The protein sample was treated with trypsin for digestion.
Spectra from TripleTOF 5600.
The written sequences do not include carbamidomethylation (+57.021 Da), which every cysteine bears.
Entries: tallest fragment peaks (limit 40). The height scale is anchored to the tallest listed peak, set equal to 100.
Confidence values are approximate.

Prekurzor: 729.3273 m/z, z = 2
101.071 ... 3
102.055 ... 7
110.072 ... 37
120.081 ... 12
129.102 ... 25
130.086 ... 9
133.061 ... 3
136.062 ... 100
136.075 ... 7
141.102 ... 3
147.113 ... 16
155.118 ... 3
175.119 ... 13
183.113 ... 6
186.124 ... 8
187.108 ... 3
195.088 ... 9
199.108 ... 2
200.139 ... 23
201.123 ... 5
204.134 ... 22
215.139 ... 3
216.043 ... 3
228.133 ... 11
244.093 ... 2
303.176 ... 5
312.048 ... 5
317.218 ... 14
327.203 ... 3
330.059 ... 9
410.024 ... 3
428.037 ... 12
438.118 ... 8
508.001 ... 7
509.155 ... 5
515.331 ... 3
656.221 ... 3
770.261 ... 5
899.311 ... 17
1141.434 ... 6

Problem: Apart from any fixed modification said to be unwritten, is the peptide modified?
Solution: Yes, modified as follows: phosphorylation on Y3.

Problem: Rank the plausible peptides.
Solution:
1. HGY[Phospho]AFNELELGK (0.99)

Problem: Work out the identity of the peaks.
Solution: 147.113 y1, 204.134 y2, 317.218 y3, 195.088 b2, 438.118 b3, 509.155 b4, 656.221 b5, 770.261 b6, 899.311 b7, 1141.434 b9, 129.102 y1-18, 130.086 y1-17, 186.124 y2-18, 187.108 y2-17, 102.055 imm(E), 110.072 imm(H), 120.081 imm(F), 136.075 imm(Y), 216.043 imm(Y(ph))

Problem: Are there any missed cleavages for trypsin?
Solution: No, none.

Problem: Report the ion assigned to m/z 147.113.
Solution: For m/z 147.113, the assignment is y1: the last residue (K), charge 1+.

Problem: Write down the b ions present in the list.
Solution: b2, b3, b4, b5, b6, b7 and b9.

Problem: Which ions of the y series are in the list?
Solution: y1, y2 and y3.